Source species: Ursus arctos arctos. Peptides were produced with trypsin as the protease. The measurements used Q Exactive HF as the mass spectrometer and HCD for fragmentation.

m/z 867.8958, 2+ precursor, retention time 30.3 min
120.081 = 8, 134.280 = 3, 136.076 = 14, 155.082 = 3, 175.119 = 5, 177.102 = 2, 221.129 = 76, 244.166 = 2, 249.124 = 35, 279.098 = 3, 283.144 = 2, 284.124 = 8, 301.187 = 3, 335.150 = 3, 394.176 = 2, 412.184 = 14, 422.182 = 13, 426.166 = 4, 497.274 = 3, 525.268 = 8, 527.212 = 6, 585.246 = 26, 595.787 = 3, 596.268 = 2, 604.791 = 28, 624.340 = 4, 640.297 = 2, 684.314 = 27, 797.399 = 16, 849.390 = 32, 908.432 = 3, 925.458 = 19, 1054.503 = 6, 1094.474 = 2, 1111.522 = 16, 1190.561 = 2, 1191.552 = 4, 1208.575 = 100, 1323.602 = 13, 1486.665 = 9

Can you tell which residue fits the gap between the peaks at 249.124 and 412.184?
For a gap of 163.060, the match is tyrosine (Y), with residue mass 163.063.

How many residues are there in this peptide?
14 amino acid residues.

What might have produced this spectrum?
- TFYDPGEQIVYSC(+57.02)R: 99%

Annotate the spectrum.
imm(F) = 120.081, imm(Y) = 136.076, int. PG = 155.082, y(1) = 175.119, a(2) = 221.129, b(2) = 249.124, int. YD = 279.098, int. PGE = 284.124, y(2) = 335.150, b(3)-18 = 394.176, b(3) = 412.184, y(3) = 422.182, int. FYD = 426.166, int. PGEQI = 525.268, b(4) = 527.212, y(4) = 585.246, y(10)-18^2 = 595.787, y(10)^2 = 604.791, int. PGEQIV = 624.340, y(5) = 684.314, y(6) = 797.399, y(7)-17 = 908.432, y(7) = 925.458, y(8) = 1054.503, y(9) = 1111.522, y(10)-18 = 1190.561, y(10)-17 = 1191.552, y(10) = 1208.575, y(11) = 1323.602, y(12) = 1486.665

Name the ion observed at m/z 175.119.
The ion y(1) accounts for m/z 175.119: the last residue (R), charge 1+.

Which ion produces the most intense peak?
Peak m/z 1208.575 -> y(10): the last 10 residues (PGEQIVYSCR), charge 1+.

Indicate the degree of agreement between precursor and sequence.
The theoretical value, m/z 867.8932, yields a relative error of +3.0 ppm.

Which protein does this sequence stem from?
Beta-2-glycoprotein 1 (APOH, A0A452RRK4, Ursus americanus), residues 39 to 52 (shared; other genes: 1).